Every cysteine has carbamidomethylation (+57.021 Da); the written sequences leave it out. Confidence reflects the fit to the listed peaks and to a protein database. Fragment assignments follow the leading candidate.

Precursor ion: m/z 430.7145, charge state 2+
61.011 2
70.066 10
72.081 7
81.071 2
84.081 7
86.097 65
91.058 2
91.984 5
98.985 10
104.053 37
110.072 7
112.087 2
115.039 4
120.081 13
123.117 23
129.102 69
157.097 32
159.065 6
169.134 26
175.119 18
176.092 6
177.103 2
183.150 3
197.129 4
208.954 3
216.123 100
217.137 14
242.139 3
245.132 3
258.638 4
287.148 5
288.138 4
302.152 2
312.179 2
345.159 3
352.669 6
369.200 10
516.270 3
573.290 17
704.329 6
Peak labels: 175.119 -> y1 +R | 312.179 -> y2 +H | 369.200 -> y3 +G | 516.270 -> y4 +F | 258.638 -> y4^2 | 573.290 -> y5 +G | 287.148 -> y5^2 | 704.329 -> y6 +M | 352.669 -> y6^2 | 157.097 -> b1 +[Carbamyl]-L | 288.138 -> b2 +M | 345.159 -> b3 +G | 129.102 -> a1 | 86.097 -> immonium L/I | 104.053 -> immonium M | 110.072 -> immonium H | 112.087 -> immonium R-NH3 | 120.081 -> immonium F
Likeliest peptide: [Carbamyl]-LMGFGHR, probability 85%
Precursor mass error: +2.5 ppm | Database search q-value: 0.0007 | Observed mass: 859.414 Da | Order taken from the database: none

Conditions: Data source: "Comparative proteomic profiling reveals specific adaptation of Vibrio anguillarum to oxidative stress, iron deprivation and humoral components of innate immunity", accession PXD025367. The material is from Vibrio anguillarum. Proteins were cut into peptides with trypsin. Measured on Q Exactive (HCD).